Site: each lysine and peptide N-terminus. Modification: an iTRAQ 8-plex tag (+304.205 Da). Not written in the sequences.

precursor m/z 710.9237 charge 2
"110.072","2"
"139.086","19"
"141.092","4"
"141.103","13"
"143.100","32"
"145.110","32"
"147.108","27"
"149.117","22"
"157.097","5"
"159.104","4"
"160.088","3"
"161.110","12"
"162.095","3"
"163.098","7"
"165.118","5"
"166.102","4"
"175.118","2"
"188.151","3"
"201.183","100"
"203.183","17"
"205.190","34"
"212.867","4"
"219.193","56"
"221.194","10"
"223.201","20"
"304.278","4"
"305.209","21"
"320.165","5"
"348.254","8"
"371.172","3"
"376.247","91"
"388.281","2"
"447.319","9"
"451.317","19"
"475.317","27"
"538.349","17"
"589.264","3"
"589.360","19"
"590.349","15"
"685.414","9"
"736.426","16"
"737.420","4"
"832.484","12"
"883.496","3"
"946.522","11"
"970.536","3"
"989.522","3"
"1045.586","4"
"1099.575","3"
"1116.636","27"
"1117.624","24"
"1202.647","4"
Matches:
- AVNFFSK | 99%
PTMs: only the fixed ones
Chemical formula: C53[13C]14H105N15[15N]2O16
Calculated mass: 1419.8336 Da
Precursor mass error: -0.5 ppm
Share of listed intensity explained: 33%
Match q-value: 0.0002
Stretches of unproven order: none
Assigned peaks: whole tag (305.209), a1 (348.254), b1 (376.247), a2 (447.319), y1 (451.317), b2 (475.317), y2 (538.349), b3 (589.360), y3 (685.414), b4 (736.426), y4 (832.484), b5 (883.496), y5 (946.522), b6 (970.536), y6 (1045.586)

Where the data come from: Source organism: Acanthochromis polyacanthus. Recorded for this sample: material: whole brain; time: juvenile, 5 weeks old; extract: protein, tryptic peptides, SCX fractionated; mixed channels: control and elevated CO2 (short-term, long-term, inter-generational) for sensitive and tolerant parental phenotypes. Proteins were digested with trypsin. MS/MS acquired on Q Exactive HF.